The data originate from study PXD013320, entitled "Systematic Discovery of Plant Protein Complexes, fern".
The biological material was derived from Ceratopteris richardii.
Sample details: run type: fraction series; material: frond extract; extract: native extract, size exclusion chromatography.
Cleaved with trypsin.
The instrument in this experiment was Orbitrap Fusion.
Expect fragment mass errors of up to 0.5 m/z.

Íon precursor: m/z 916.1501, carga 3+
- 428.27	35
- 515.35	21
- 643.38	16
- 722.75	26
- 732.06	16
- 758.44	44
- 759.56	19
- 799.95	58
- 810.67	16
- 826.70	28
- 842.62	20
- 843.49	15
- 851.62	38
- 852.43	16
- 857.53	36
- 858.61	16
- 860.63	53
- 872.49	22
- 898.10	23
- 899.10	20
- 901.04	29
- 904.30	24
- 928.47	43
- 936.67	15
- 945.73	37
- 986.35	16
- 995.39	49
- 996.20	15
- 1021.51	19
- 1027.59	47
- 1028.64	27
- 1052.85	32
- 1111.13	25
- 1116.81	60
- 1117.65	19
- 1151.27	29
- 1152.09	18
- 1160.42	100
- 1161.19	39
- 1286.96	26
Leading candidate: ILRPESYWFNGVGTVVAVDQSPGVR
Conf.: 0.90
Calculated monoisotopic mass: 2745.4238 Da
Error: +1.7 ppm
Protein's organism: Ceratopteris richardii
Residues the ladder does not order: I1-W8, F9-V12, G13-V15, P22-V24
Marked peaks: y4 at 428.27, y5 at 515.35, y6 at 643.38, b12(2+) at 732.06, y7 at 758.44, y7 13C at 759.56, y17-H2O(2+) or b7-NH3 at 842.62, y17(2+) at 851.62, y8 at 857.53, y8 13C at 858.61, b15(2+) at 860.63, b16-H2O(2+) at 901.04, y9 at 928.47, b17-H2O(2+) at 936.67, b17(2+) at 945.73, b18(2+) at 995.39, y10 at 1027.59, y10 13C at 1028.64, b19(2+) at 1052.85, b20(2+) at 1116.81, b21-H2O(2+) at 1151.27, b21(2+) at 1160.42, b24(2+) at 1286.96